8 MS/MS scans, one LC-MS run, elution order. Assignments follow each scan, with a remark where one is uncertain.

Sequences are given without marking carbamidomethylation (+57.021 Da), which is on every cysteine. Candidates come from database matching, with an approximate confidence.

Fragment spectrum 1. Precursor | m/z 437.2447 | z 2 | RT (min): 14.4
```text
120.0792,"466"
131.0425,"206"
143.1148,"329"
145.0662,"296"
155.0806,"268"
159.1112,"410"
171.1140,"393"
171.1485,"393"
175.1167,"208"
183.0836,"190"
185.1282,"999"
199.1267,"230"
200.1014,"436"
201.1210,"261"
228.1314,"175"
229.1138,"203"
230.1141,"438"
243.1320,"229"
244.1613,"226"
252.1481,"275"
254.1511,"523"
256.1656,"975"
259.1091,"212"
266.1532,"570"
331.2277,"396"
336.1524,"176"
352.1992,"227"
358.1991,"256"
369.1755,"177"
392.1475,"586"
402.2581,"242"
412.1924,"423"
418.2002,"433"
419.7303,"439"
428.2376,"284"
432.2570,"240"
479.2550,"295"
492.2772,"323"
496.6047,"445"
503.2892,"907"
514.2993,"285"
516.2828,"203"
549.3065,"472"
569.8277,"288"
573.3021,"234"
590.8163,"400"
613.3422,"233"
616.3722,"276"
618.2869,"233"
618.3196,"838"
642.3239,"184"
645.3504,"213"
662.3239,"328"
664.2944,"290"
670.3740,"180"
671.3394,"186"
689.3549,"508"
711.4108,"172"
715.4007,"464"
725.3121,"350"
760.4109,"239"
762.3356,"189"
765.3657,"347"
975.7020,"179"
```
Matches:
* LAASLDGAR (20%)
* QELAK(+43.01)NK (20%)
* QELAKNK(+43.01) (20%)
Precursor neutral mass: 872.475 Da
Matched peaks (top candidate): 175.1167 -> y1 | 185.1282 -> b2 | 230.1141 -> internal AAS | 256.1656 -> b3 | 418.2002 -> y4 | 428.2376 -> p-H2O²⁺ | 618.3196 -> y6 | 671.3394 -> y7-H2O | 689.3549 -> y7

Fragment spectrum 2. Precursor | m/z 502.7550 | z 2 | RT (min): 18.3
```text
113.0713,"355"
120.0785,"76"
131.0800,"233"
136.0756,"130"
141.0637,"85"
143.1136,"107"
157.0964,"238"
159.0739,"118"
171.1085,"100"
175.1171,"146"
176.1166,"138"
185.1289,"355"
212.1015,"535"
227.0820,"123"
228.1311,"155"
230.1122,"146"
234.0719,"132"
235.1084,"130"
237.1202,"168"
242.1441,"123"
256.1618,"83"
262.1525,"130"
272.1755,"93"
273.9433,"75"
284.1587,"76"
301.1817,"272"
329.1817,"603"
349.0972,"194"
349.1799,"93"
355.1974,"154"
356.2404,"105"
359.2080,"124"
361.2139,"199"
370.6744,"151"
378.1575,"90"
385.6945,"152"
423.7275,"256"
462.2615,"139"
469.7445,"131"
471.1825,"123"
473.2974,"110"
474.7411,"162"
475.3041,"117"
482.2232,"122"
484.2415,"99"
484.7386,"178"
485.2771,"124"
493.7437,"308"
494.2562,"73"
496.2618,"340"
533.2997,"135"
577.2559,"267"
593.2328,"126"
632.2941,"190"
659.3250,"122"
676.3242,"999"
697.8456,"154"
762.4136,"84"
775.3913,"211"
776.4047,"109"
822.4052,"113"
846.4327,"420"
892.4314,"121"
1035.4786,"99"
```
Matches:
* GTAVVN(-17.03)GEFK (35%)
Precursor neutral mass: 1003.495 Da
Matched peaks: 120.0785 -> F immonium | 131.0800 -> a2 | 141.0637 -> b2-H2O | 159.0739 -> b2 | 212.1015 -> b3-H2O | 230.1122 -> b3 | 329.1817 -> b4 | 423.7275 -> y8²⁺ | 493.7437 -> p-H2O²⁺ | 577.2559 -> y5 | 676.3242 -> y6 | 775.3913 -> y7 | 846.4327 -> y8

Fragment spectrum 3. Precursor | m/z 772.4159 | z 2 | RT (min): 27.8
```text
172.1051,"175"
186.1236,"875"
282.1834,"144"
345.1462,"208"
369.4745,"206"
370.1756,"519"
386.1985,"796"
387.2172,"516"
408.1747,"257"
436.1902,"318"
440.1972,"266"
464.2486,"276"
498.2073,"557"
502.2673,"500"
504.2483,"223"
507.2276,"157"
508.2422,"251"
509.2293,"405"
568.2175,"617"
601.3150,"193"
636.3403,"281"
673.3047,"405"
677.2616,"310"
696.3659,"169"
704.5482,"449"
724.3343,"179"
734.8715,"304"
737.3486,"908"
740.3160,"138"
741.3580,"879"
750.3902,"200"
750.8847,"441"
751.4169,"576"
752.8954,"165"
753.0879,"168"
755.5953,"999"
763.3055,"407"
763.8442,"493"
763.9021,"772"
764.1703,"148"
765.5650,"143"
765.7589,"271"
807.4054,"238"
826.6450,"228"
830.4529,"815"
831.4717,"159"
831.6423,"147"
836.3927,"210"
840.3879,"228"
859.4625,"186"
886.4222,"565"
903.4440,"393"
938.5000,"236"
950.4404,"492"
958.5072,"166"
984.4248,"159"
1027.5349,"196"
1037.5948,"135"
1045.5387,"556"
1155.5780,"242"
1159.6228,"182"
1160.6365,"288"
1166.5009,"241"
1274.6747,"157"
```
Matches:
* K(+43.01)VDLSQPLIATCR (90%)
Modified residues: carbamylation on K1 | Monoisotopic mass: 1542.8188 Da | Backbone bonds with an ion: 6 of 12 | Taxon: Homo sapiens | Precursor neutral mass: 1542.817 Da | Order not fixed by the main ion series: K1-D3, P7-I9, T11-R13
Matched peaks: 386.1985 -> b3 | 436.1902 -> y3 | 507.2276 -> y4 | 696.3659 -> b6-H2O | 763.9021 -> p-NH3²⁺ | 830.4529 -> y7 | 958.5072 -> y8 | 1027.5349 -> y9-H2O | 1037.5948 -> b9 | 1045.5387 -> y9

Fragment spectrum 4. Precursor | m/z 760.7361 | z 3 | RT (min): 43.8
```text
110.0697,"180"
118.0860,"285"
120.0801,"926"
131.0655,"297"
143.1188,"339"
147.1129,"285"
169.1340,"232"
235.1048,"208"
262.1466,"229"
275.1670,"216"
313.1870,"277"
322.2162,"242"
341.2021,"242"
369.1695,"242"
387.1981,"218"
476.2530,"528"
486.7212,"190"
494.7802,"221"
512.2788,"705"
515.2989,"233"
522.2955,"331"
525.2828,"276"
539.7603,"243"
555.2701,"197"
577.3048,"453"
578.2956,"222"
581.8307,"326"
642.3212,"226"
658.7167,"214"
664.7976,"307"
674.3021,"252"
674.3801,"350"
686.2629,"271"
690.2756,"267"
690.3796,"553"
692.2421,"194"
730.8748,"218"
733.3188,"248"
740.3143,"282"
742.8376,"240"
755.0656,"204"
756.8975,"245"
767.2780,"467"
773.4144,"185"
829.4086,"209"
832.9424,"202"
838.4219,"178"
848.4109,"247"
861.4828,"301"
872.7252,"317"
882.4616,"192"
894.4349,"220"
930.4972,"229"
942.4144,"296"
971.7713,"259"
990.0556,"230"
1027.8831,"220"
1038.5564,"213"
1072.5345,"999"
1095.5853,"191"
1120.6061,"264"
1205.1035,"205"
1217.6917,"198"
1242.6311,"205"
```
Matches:
* GITLHPELFSIDN(-17.03)GLLTPTMK (35%)
Precursor neutral mass: 2279.186 Da
Matched peaks: 110.0697 -> H immonium | 120.0801 -> F immonium | 131.0655 -> y2-NH3²⁺ | 143.1188 -> a2 | 147.1129 -> y1 | 476.2530 -> y4 | 577.3048 -> y5 | 690.3796 -> y6 | 755.0656 -> p-NH3³⁺ | 861.4828 -> b8 | 1072.5345 -> y10 | 1095.5853 -> b10

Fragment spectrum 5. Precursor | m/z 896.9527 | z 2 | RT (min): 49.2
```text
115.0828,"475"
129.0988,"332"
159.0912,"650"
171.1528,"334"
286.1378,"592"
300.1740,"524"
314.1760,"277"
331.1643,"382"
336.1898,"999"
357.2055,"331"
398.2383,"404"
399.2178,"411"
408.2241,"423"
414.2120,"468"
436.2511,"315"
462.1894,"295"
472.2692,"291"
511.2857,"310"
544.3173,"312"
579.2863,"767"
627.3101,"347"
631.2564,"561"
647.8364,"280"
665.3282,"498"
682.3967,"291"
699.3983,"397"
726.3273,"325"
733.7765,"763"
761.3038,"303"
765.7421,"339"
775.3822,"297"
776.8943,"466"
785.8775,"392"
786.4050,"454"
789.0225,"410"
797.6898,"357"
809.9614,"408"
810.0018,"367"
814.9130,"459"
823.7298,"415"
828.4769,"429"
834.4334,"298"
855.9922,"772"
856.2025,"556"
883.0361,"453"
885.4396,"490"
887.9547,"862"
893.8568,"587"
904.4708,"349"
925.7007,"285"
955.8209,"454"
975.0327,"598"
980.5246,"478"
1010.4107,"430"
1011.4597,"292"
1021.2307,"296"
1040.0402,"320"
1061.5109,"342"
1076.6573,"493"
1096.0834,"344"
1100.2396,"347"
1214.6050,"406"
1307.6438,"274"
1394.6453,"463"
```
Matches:
* LTAASVGVQGSGWGWLGF (35%)
Precursor neutral mass: 1791.891 Da
Matched peaks: 159.0912 -> W immonium | 336.1898 -> y3 | 579.2863 -> y5 | 699.3983 -> b8 | 887.9547 -> p-H2O²⁺ | 1214.6050 -> b13

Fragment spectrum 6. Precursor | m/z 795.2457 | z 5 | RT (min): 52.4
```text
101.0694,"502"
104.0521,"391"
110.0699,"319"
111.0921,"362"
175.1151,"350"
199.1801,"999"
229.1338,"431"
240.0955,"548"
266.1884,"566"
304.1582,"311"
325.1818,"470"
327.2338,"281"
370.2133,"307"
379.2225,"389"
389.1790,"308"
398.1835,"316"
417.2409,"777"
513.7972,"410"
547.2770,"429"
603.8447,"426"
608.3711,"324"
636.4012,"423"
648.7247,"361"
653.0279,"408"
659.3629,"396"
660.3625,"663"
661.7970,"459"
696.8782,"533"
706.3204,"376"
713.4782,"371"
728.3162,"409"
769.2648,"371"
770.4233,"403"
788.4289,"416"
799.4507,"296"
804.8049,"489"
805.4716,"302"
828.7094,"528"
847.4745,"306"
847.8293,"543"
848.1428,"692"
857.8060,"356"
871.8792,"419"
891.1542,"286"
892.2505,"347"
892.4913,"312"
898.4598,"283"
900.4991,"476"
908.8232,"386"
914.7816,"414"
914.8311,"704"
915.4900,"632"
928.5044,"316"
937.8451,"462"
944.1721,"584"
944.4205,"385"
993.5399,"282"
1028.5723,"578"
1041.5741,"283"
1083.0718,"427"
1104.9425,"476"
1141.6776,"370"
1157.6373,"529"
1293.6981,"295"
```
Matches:
* LLGALCLQRPPVVSKPLTPLQEEMASLLQQIEIER with an M+2 precursor (90%)
Modified residues: only the fixed ones | Monoisotopic mass: 3969.1795 Da | Backbone bonds with an ion: 11 of 34 | Taxon: Homo sapiens | Precursor neutral mass: 3971.192 Da (M+2 peak) | Order not fixed by the main ion series: L1-T18, P19-E23, I31-E32
Matched peaks: 101.0694 -> Q immonium | 104.0521 -> M immonium | 175.1151 -> y1 | 199.1801 -> a2 | 266.1884 -> b3-H2O | 304.1582 -> y2 | 417.2409 -> y3 | 608.3711 -> internal PPVVSK | 648.7247 -> b18³⁺ | 659.3629 -> y5 | 660.3625 -> y5 isotope | 847.4745 -> b23³⁺ | 891.1542 -> b24³⁺ | 898.4598 -> y7-NH3 | 914.8311 -> b25³⁺ | 915.4900 -> y7 | 1028.5723 -> y8 | 1141.6776 -> y9

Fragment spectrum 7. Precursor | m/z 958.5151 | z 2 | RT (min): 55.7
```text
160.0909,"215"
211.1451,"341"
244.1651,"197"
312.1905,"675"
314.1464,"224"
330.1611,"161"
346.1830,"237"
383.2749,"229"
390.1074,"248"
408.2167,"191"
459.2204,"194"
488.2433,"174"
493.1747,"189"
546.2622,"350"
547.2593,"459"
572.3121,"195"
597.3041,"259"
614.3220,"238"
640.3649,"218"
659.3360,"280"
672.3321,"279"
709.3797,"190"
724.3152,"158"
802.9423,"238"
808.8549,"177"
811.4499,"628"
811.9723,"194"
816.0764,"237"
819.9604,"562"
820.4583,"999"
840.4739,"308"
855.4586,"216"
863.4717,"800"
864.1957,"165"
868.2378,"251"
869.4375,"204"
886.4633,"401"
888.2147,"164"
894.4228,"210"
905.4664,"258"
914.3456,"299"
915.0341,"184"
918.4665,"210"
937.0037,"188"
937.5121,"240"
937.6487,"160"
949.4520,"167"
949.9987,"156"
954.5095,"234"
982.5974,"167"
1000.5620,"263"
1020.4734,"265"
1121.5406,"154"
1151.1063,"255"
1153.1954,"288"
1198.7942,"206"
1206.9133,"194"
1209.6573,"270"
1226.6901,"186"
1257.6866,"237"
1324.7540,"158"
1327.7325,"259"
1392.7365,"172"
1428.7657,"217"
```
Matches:
* (+43.01)-FSPLTTNLINLLAENGR (85%)
Modified residues: carbamylation on the N-terminus | Monoisotopic mass: 1915.0163 Da | Backbone bonds with an ion: 9 of 16 | Taxon: Homo sapiens | Precursor neutral mass: 1915.016 Da | Order not fixed by the main ion series: P3-L4, N7-I9, N10-L11, A13-E14, N15-R17
Matched peaks: 312.1905 -> internal PLT | 346.1830 -> y3 | 488.2433 -> b4 | 546.2622 -> y5 | 640.3649 -> internal PLTTNL | 659.3360 -> y6 | 672.3321 -> b6-H2O | 811.4499 -> y15-NH3²⁺ | 819.9604 -> y15²⁺ | 820.4583 -> y15²⁺ isotope | 863.4717 -> y16²⁺ | 869.4375 -> y8-NH3 | 886.4633 -> y8 | 949.9987 -> p-NH3²⁺ | 1209.6573 -> y11-NH3 | 1226.6901 -> y11 | 1257.6866 -> b11 | 1327.7325 -> y12 | 1428.7657 -> y13

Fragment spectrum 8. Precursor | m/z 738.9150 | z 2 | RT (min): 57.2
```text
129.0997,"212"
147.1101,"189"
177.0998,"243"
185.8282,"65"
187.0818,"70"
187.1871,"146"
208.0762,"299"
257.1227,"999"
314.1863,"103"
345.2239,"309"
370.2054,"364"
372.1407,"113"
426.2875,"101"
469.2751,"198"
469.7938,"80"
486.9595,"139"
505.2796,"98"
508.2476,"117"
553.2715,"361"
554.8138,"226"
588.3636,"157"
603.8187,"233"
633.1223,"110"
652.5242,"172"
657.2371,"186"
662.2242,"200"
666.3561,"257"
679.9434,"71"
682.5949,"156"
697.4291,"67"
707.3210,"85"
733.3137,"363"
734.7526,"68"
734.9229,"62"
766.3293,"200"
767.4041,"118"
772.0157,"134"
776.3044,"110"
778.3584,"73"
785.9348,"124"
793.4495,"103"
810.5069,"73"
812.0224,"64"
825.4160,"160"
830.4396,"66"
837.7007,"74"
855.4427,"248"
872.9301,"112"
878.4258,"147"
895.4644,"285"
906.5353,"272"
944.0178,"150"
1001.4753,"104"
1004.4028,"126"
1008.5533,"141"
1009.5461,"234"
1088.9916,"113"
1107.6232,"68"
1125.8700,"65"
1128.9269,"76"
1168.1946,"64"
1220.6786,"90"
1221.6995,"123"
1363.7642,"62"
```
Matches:
* (+43.01)-AAALVLQTIWGYK (85%)
Modified residues: carbamylation on the N-terminus | Monoisotopic mass: 1475.8137 Da | Backbone bonds with an ion: 8 of 12 | Taxon: Homo sapiens | Precursor neutral mass: 1475.815 Da | Order not fixed by the main ion series: A1-A3, W10-Y12
Matched peaks: 129.0997 -> y1-H2O | 147.1101 -> y1 | 257.1227 -> b3 | 370.2054 -> b4 | 469.2751 -> b5 | 553.2715 -> y4 | 666.3561 -> y5 | 767.4041 -> y6 | 793.4495 -> b8-H2O | 878.4258 -> y7-NH3 | 895.4644 -> y7 | 906.5353 -> b9-H2O | 1008.5533 -> y8 | 1107.6232 -> y9 | 1220.6786 -> y10

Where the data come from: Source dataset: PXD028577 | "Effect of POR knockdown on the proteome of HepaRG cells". The sample originates from Homo sapiens. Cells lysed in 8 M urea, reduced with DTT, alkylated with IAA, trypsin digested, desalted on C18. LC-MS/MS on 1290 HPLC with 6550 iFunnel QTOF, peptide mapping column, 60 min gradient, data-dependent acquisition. Conditions of this sample: strain: HepaRG; material: differentiated HepaRG cells. Proteins were subjected to digestion with trypsin. Instrument: 6550 iFunnel Q-TOF LC/MS.